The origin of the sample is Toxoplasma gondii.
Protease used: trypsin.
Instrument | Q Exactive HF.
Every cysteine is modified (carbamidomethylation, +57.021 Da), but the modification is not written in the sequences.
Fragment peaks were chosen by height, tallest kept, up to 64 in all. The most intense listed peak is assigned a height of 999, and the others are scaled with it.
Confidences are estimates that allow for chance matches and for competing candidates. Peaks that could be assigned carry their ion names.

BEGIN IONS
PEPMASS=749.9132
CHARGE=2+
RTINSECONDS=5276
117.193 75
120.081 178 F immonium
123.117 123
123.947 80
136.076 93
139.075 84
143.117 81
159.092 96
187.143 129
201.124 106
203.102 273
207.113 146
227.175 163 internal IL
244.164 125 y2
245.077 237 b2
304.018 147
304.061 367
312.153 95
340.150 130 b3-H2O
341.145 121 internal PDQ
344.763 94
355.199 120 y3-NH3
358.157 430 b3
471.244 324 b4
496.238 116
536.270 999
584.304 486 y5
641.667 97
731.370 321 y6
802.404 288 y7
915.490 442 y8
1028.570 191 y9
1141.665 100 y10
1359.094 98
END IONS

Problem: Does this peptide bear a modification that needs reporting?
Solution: None.

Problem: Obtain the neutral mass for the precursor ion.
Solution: 1497.812 Da, where the mass equals 2 times (m/z − 1.00728).

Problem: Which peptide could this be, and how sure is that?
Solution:
* EDILILAFPDQPK [99%]